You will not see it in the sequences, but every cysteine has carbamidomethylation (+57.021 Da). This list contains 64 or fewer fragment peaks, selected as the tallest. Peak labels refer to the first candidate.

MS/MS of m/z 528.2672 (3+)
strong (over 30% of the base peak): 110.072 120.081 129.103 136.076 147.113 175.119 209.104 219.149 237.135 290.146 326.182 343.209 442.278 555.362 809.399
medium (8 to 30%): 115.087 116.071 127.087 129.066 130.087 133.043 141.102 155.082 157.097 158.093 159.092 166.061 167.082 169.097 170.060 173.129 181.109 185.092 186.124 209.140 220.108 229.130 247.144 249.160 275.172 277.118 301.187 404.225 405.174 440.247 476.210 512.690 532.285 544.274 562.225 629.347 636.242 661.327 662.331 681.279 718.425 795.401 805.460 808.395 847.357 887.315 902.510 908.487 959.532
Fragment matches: 175.119 is y1 +R; 343.209 is y3 +PA; 442.278 is y4 +V; 555.362 is y5 +L; 718.425 is y6 +Y; 805.460 is y7 +S; 902.510 is y8 +P; 959.532 is y9 +G; 209.104 is b2 +HA; 681.279 is b7; 158.093 is y1-NH3; 229.130 is y2-NH3; 326.182 is y3-NH3; 847.357 is b9-H2O; 181.109 is a2; 110.072 is immonium H; 133.043 is immonium C(cam); 136.076 is immonium Y
Peptide call: HATCGPGPSYLVPAR (almost certain, 99%)
Formula: C69H107N21O20S | Intensity explained: 41% | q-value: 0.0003 | Source protein: Ciliary microtubule associated protein 1B (Cimap1b, Q5M8M2) | Location: 61-75 | Protein's organism: Mus musculus | Stretches of unproven order: H1-A2, T3-P6, P13-A14
Likely also present: VFFEQGATR, 2+, precursor 527.77. Ions: 247.144 is b2; 404.225 is y4; 532.285 is y5; 661.327 is y6; 808.395 is y7

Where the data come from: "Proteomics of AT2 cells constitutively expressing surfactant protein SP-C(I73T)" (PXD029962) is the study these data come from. Species sampled: Mus musculus. Recorded for this sample: strain: C57BL/6J; material: isolated lung alveolar type 2 cells; genotype: wild type (WT/CreERT). The protease here was trypsin. Instrument: Q Exactive HF (fragmentation by HCD).